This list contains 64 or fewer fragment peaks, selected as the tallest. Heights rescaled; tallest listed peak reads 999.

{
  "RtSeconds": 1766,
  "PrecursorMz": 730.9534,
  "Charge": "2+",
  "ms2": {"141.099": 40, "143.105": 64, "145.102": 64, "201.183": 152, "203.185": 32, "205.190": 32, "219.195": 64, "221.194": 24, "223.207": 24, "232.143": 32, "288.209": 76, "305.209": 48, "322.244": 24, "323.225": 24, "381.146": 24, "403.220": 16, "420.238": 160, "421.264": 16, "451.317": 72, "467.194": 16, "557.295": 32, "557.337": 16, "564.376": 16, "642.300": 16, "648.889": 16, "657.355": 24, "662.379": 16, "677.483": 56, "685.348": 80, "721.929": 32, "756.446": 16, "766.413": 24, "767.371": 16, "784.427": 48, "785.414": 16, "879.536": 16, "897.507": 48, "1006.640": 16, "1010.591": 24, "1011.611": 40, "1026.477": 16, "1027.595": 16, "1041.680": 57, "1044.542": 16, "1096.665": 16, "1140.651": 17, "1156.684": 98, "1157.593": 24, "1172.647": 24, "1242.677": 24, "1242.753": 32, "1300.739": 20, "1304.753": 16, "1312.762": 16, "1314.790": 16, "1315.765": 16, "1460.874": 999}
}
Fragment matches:
m/z 420.238: b(1)
m/z 685.348: b(3)
m/z 451.317: y(1)
m/z 677.483: y(3)
m/z 897.507: b(5)
m/z 305.209: whole tag
m/z 784.427: b(4)
m/z 557.295: b(2)
m/z 1010.591: b(6)
m/z 657.355: a(3)
m/z 766.413: b(4)-H2O
Leading candidate: (itraq8)-DHQVLIK(itraq8)
Estimated probability: 0.99
Chemical formula: C52[13C]14H113N17[15N]2O17
Precursor mass error: -3.4 ppm
Bond coverage: 6 of 6
Protein match: Quinone oxidoreductase (CRYZ, Q08257)
Precursor neutral mass: 1459.892 Da
Stretches of unproven order: none

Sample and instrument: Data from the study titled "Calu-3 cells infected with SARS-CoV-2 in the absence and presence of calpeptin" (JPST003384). The sample material stems from Homo sapiens. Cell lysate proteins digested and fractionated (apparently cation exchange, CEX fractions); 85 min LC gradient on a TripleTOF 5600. Experimental condition: strain: Calu-3; material: cells. Proteins were subjected to digestion with trypsin. The instrument was TripleTOF 5600.